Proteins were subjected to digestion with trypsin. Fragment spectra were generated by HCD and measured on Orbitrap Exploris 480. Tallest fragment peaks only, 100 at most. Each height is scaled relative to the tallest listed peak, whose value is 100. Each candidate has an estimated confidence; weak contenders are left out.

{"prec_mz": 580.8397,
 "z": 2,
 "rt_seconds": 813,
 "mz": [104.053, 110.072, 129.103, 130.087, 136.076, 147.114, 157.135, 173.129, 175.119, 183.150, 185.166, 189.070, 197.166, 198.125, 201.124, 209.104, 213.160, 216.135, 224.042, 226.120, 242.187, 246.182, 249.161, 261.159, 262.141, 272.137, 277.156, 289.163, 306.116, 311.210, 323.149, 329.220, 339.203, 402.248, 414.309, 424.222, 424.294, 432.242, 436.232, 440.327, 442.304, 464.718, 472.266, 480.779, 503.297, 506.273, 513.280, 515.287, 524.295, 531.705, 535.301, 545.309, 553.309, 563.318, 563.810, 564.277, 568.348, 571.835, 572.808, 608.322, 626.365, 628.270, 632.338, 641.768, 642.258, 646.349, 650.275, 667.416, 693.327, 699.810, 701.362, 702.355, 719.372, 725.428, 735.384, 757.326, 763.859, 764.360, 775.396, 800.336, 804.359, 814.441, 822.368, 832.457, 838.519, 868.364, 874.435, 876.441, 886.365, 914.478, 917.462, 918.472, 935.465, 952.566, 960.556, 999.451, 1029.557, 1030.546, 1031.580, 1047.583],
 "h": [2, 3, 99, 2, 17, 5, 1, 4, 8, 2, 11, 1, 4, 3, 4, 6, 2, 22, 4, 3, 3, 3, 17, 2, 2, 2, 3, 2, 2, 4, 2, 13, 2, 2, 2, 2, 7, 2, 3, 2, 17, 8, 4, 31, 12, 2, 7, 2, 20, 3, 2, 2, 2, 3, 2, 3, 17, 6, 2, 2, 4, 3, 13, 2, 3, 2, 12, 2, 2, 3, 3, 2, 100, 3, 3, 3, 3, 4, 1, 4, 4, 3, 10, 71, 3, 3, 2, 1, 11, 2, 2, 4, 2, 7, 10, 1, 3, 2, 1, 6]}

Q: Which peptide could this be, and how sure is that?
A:
1. LSKISETLNR (almost certain, 99%)

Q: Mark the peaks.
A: 173.129 -> a2+; 175.119 -> y1+; 198.125 -> SK-H2O internal; 201.124 -> b2+; 216.135 -> SK internal; 242.187 -> KI internal; 272.137 -> y2-NH3+; 289.163 -> y2+; 311.210 -> b3-H2O+; 329.220 -> b3+; 402.248 -> y3+; 414.309 -> a4+; 424.294 -> b4-H2O+; 442.304 -> b4+; 472.266 -> y8-NH3++; 480.779 -> y8++; 503.297 -> y4+; 515.287 -> y9-H2O++; 524.295 -> y9++; 571.835 -> precursor-H2O++; 632.338 -> y5+; 701.362 -> y6-H2O+; 719.372 -> y6+; 814.441 -> y7-H2O+; 832.457 -> y7+; 960.556 -> y8+; 1047.583 -> y9+
Likely also present: YIEEGM(+15.99)YGGK (2+, m/z 581.76): 147.114 -> y1+; 261.159 -> y3+; 277.156 -> b2+; 424.222 -> y4+; 757.326 -> y7+; 886.365 -> y8+; 999.451 -> y9+